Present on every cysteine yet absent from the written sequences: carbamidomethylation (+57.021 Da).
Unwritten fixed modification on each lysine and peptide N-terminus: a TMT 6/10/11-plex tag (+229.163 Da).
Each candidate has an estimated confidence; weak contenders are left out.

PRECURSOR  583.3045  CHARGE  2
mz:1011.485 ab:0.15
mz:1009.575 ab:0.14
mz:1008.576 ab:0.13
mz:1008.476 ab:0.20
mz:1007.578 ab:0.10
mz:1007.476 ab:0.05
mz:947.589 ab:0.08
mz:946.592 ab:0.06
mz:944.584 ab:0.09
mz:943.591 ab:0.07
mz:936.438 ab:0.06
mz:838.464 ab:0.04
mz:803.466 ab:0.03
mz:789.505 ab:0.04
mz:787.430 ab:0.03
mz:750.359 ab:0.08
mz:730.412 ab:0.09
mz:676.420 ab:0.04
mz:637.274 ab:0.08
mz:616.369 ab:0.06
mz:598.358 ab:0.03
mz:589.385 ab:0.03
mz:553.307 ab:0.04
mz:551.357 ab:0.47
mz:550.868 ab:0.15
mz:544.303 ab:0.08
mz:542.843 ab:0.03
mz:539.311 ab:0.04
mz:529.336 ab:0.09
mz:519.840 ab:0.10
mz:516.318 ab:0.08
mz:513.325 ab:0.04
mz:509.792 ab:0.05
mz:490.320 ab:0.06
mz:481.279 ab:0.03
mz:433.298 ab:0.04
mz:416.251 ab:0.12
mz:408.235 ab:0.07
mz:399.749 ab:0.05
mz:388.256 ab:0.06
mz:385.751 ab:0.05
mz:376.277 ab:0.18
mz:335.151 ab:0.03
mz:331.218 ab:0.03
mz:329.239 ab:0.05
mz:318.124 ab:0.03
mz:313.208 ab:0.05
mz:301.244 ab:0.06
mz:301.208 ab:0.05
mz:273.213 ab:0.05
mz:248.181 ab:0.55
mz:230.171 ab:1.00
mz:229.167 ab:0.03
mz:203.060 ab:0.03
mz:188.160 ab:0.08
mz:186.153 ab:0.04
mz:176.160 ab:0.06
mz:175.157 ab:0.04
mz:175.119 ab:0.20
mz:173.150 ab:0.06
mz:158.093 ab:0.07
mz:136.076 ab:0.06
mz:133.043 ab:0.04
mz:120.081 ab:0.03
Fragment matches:
175.119 → y1 +R
335.151 → y2 +C
637.274 → y5 +SNT
750.359 → y6 +L
416.251 → b1 +W
529.336 → b2 +L
616.369 → b3 +S
730.412 → b4 +N
158.093 → y1-NH3
318.124 → y2-NH3
598.358 → b3-H2O
388.256 → a1
133.043 → Imm-C(cam)
230.171 → intact tag
Best candidate: WLSNTCR
Match confidence: very high
Calculated mass: 1164.5913 Da | Precursor error: +2.7 ppm | Bond coverage: 6 of 6 | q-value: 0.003 | Cleavage: one end was not made by the enzyme | Order not fixed by the main ion series: none

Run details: Sample origin: Mus musculus. The peptides come from proteins digested with trypsin. Instrument = Orbitrap Fusion Lumos.